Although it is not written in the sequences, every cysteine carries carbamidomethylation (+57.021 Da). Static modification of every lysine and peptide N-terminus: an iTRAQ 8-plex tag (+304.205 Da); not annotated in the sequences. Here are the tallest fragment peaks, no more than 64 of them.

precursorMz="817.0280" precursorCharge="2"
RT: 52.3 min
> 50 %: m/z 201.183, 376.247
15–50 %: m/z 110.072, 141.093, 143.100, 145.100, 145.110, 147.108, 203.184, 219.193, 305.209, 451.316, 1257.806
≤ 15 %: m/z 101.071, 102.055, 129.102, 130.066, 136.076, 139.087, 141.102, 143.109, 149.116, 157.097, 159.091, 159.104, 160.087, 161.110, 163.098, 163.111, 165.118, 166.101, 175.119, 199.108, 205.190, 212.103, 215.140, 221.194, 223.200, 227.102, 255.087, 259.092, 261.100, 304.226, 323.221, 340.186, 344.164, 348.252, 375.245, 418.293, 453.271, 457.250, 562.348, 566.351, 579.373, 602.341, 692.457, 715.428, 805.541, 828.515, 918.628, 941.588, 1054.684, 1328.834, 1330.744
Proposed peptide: APELILLQK 99%
Molecular formula: C62[13C]14H133N17[15N]2O19
Mass error: -1.3 ppm
Share of listed intensity explained: 40%
Bond coverage: 7 of 8
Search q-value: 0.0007
Protein: Protein kinase domain-containing protein (PCOR1329_LOCUS84412, A0ABN9YFA2)
Location: 321-329
Precursor neutral mass: 1632.041 Da
Residues whose order the peaks leave open: P2-E3
What each peak is: y1 +K at 451.316 | y2 +Q at 579.373 | y3 +L at 692.457 | y4 +L at 805.541 | y5 +I at 918.628 | y8 +PEL at 1257.806 | b1 +A at 376.247 | b3 +PE at 602.341 | b4 +L at 715.428 | b5 +I at 828.515 | b6 +L at 941.588 | b7 +L at 1054.684 | y2-NH3 at 562.348 | a1 at 348.252 | internal-PEL at 340.186 | internal-PELI at 453.271 | internal-PELIL at 566.351 | immonium Q at 101.071 | immonium E at 102.055 | tag ion at 305.209

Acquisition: The biological material was derived from Prorocentrum donghaiense. Trizol protein extraction, reduction/alkylation, trypsin digestion, C18 desalting, iTRAQ 8-plex labelling, high-pH reversed-phase fractionation, nano-LC-MS/MS on a Q Exactive. Recorded for this sample: material: cells; medium: K medium in filtered seawater (30 psu); itraq mix: 19, 22, 25 and 28 °C, two biological replicates each. The protein sample was treated with trypsin for digestion. MS2 spectra: HCD, acquired on Q Exactive.